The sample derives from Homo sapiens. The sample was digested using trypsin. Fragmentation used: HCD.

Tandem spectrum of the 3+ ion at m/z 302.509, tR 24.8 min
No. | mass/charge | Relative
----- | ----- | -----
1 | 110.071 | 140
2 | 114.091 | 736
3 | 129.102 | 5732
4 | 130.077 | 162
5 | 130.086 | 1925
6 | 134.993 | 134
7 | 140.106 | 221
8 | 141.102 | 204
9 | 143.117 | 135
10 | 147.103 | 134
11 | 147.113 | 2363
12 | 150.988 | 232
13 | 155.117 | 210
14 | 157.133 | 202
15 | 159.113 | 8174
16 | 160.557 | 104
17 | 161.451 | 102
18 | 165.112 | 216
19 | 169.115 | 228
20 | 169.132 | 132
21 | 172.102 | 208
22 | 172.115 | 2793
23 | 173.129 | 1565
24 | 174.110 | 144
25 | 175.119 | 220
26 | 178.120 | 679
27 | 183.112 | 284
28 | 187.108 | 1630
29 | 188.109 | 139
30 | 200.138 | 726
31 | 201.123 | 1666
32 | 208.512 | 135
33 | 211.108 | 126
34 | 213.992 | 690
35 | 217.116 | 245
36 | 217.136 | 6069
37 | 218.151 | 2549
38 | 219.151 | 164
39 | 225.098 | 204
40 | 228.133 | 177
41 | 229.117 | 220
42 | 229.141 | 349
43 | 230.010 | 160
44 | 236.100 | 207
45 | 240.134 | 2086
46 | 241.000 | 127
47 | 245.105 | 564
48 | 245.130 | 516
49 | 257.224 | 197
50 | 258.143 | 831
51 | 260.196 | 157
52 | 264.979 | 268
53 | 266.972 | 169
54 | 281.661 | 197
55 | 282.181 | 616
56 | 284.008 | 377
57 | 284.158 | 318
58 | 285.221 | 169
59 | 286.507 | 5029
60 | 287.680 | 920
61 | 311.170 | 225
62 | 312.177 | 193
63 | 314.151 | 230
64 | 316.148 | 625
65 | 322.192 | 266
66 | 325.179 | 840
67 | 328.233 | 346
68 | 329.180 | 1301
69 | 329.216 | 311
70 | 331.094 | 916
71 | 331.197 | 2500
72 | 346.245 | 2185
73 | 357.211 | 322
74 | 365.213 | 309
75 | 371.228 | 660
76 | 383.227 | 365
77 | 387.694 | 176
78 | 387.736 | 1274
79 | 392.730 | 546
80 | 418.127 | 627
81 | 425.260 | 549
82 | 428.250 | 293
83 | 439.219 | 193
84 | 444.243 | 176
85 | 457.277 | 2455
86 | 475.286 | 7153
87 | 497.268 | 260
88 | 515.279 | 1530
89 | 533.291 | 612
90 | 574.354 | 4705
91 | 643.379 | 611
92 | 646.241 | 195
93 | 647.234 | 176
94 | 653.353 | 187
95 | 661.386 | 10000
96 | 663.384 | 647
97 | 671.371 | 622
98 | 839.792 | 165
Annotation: 147.113 is y1 +K, 218.151 is y2 +A, 346.245 is y3 +K, 475.286 is y4 +E, 574.354 is y5 +V, 287.680 is y5 2+, 661.386 is y6 +S, 331.197 is y6 2+, 387.736 is y7 2+ +I, 245.130 is b2 +MI, 129.102 is y1-H2O, 130.086 is y1-NH3, 200.138 is y2-H2O, 201.123 is y2-NH3, 328.233 is y3-H2O, 329.216 is y3-NH3, 165.112 is y3-NH3 2+, 457.277 is y4-H2O, 229.141 is y4-H2O 2+, 643.379 is y6-H2O, 322.192 is y6-H2O 2+, 314.151 is b3-H2O, 217.136 is a2, 159.113 is internal SV-CO, 187.108 is internal SV, 211.108 is internal VE-H2O, 229.117 is internal VE, 240.134 is internal EK-H2O, 258.143 is internal EK, 311.170 is internal EKA-H2O, 316.148 is internal SVE, 329.180 is internal EKA, 357.211 is internal VEK, 428.250 is internal VEKA, 444.243 is internal SVEK, 188.109 is internal SV isotope
Suggested sequence: MISVEKAK, almost certain
Elemental formula: C39H72N10O12S
Calculated mass: 904.5052 Da
Bond coverage: 7 of 7
Neutral mass: 904.505 Da